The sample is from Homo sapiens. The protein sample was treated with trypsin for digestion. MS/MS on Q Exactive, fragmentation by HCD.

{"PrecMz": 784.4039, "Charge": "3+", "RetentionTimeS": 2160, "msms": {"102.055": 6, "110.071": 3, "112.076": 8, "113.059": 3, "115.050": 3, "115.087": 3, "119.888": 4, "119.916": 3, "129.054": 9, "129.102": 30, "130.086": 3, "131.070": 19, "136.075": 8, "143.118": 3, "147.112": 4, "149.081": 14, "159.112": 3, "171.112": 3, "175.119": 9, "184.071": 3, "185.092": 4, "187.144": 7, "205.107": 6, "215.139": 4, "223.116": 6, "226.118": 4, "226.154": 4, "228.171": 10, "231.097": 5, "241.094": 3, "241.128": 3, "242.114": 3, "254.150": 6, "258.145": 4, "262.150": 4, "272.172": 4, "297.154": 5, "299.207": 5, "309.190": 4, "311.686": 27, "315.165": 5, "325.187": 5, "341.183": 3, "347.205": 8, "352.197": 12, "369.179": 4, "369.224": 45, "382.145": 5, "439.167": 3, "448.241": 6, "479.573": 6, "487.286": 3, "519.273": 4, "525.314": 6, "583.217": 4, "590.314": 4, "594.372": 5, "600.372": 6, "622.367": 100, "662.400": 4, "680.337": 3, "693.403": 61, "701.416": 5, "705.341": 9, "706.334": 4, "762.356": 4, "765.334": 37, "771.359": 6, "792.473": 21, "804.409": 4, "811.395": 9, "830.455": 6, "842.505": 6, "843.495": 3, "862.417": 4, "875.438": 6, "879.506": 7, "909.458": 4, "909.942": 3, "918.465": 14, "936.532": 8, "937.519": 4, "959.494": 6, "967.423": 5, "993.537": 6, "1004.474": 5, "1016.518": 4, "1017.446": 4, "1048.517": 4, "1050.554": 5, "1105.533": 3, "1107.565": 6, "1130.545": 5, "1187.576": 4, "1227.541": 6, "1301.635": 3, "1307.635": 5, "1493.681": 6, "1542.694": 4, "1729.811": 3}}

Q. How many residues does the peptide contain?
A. Length: 26 residues.

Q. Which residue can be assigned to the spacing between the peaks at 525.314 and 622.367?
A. The separation is 97.053, consistent with proline (P) at residue mass 97.053.

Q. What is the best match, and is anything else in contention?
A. KVASTLTEEGGGGGGGGGSVAPK[+27.9949]PPR
Confidence in the match: 0.90

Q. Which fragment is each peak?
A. 175.12 (y1 +R) | 272.17 (y2 +P) | 369.22 (y3 +P) | 525.31 (y4 +K[+27.9949]) | 622.37 (y5 +P) | 311.69 (y5++) | 693.40 (y6 +A) | 347.21 (y6++) | 792.47 (y7 +V) | 879.51 (y8 +S) | 936.53 (y9 +G) | 993.54 (y10 +G) | 1050.55 (y11 +G) | 228.17 (b2 +KV) | 299.21 (b3 +A) | 487.29 (b5 +ST) | 600.37 (b6 +L) | 701.42 (b7 +T) | 830.46 (b8 +E) | 959.49 (b9 +E) | 1016.52 (b10 +G) | 1187.58 (b13 +GGG) | 1301.64 (b15 +GG) | 1729.81 (b21) | 352.20 (y3-NH3) | 1542.69 (b19-NH3) | 771.36 (b19-H2O++) | 115.05 (int GG) | 143.12 (int VA-CO) | 171.11 (int VA) | 187.14 (int TL-CO) | 215.14 (int TL) | 226.15 (int PK[+27.9949]-CO) | 231.10 (int TE) | 254.15 (int PK[+27.9949]) | 258.15 (int VAS) | 315.17 (int GSVA) | 325.19 (int APK[+27.9949]) | 102.06 (E immonium)

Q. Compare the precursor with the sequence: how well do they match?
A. Using the theoretical m/z of 784.4032, one obtains an error of +0.9 ppm.